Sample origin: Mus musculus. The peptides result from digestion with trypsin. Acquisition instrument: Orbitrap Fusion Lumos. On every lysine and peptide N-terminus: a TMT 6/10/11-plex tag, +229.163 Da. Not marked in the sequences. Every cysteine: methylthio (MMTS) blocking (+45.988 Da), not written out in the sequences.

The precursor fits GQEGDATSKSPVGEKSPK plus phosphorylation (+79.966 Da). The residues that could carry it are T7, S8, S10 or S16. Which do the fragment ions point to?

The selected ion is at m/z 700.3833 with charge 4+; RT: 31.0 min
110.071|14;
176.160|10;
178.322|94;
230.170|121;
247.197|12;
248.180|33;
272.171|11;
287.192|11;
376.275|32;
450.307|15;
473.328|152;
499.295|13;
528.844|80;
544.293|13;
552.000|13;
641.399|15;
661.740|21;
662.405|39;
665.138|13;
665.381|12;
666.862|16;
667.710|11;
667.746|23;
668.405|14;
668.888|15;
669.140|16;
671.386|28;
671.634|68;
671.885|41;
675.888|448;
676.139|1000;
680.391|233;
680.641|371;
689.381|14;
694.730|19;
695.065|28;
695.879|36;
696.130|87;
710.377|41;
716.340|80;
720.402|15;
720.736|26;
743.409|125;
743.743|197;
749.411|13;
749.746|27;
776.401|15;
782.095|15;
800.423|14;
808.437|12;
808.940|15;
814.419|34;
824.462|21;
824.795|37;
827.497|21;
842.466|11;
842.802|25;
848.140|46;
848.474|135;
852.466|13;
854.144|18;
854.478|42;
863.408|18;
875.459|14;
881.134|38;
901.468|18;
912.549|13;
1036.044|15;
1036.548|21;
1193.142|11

Modified at S16: GQEGDATSKSPVGEKS(ph)PK. A fit to b10++ at 710.377, b15+++ at 720.402 and b14++ at 901.468 is obtained with S16 and not with S10. Evidence: b9++ at 666.862, b10++ at 710.377 and b14++ at 901.468. Fits S16. Does not fit S8. A modification at S16 accounts for b9++ at 666.862, b10++ at 710.377 and b14++ at 901.468, whereas one at T7 does not.

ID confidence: confident, 99%
Peaks accounted for: 676.139 = prec-H3PO4++++ M+1 | 675.888 = prec-H3PO4++++ | 473.328 = y2 | 230.170 = cleaved tag | 696.130 = prec-NH3++++ | 716.340 = b5 | 710.377 = b10++ | 695.879 = prec-H2O++++ | 376.275 = y1 | 671.386 = y12+++ | 695.065 = y13+++ | 720.736 = b15+++ M+1 | 901.468 = b14++ | 666.862 = b9++ | 720.402 = b15+++ | 450.307 = y4-H3PO4++ | 808.940 = b12++ M+1 | 641.399 = y8-H3PO4++ | 544.293 = b3 | 499.295 = y4++ | 808.437 = b12++ | 287.192 = b1